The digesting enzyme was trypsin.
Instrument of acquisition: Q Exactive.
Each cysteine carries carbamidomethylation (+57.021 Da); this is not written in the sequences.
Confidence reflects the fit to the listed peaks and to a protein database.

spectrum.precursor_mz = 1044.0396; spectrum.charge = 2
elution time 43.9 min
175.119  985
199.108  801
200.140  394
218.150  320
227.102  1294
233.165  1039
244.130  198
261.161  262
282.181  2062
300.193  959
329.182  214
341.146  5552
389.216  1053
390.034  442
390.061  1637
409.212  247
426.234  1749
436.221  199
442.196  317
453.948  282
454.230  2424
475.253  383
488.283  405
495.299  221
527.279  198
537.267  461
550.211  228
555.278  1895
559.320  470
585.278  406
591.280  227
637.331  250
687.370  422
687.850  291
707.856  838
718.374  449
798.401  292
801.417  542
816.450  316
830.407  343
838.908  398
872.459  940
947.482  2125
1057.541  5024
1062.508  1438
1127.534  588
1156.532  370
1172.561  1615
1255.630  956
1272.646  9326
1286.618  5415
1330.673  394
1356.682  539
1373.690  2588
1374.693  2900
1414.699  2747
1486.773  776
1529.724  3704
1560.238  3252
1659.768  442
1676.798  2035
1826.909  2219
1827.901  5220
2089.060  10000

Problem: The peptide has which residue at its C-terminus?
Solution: K (lysine).

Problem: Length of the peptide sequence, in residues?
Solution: A total of 18 residues.

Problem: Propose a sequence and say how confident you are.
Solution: FIPENITPIDTQKDEQAK
Probability: 0.99

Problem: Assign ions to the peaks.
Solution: y2-H2O 200.140, y2 218.150, a2 233.165, b2 261.161, y3-NH3 329.182, int(PEN) 341.146, int(NITP) 426.234, int(IPEN) 454.230, y4 475.253, int(PENIT) 555.278, y6 718.374, b7-NH3 798.401, y8 947.482, y9 1062.508, y11-NH3 1255.630, y11 1272.646, y12-NH3 1356.682, y12 1373.690, y12 iso1 1374.693, y13 1486.773, y16 1826.909

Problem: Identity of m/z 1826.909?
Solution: Peak at m/z 1826.909, assigned y16: the last 16 residues (PENITPIDTQKDEQAK), charge 1+.